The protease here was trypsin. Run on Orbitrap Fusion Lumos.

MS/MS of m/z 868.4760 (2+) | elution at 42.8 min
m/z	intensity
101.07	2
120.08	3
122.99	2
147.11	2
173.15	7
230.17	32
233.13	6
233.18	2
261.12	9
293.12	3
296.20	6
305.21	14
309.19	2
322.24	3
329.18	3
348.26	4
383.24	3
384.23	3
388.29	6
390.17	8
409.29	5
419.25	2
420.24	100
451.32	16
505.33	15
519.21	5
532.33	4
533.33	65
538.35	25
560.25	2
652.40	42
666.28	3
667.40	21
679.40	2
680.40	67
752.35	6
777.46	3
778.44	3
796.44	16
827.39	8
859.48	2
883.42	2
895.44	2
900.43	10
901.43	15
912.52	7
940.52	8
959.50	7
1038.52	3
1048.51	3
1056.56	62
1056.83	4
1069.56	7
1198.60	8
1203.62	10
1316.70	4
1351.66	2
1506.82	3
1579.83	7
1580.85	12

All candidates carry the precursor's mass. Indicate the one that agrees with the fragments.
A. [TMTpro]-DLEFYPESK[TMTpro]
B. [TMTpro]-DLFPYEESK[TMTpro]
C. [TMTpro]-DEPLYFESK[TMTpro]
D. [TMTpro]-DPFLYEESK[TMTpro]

B, which is [TMTpro]-DLFPYEESK[TMTpro].

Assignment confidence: 0.99
Fragment matches: 451.32 y1; 538.35 y2; 667.40 y3; 796.44 y4; 959.50 y5; 1056.56 y6; 1203.62 y7; 1316.70 y8; 420.24 b1; 533.33 b2; 680.40 b3; 777.46 b4; 940.52 b5; 1069.56 b6; 1198.60 b7; 778.44 y4-H2O; 505.33 a2; 652.40 a3; 912.52 a5; 233.13 internal-PY-CO; 261.12 internal-PY; 293.12 internal-YE; 390.17 internal-PYE; 519.21 internal-PYEE; 120.08 imm F; 305.21 intact tag